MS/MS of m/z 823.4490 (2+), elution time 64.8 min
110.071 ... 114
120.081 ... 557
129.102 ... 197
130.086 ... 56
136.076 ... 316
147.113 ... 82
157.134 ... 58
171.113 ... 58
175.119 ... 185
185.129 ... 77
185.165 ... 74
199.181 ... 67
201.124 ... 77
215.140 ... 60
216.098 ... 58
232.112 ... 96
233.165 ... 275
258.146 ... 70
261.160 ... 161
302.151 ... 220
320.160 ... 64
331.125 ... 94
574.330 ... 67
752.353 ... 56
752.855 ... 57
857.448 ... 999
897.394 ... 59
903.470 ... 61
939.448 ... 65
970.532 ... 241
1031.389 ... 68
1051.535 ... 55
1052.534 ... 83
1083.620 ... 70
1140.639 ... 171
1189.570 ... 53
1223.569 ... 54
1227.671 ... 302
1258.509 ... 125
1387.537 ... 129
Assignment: ATFVSGLLPGETGQIR
Est. probability: 0.99
Elemental formula: C73H120N20O23; Mass error: -0.0 ppm; Intensity explained: 52%
Assignments:
175.12: y1 +R
574.33: y5
857.45: y8 +PGE
970.53: y9 +L
1083.62: y10 +L
1140.64: y11 +G
1227.67: y12 +S
320.16: b3 +ATF
302.15: b3-H2O
171.11: int. GL
258.15: int. SGL
120.08: Imm-F

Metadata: The sample was digested using trypsin. Fragment spectra were generated by HCD and measured on Orbitrap Exploris 480.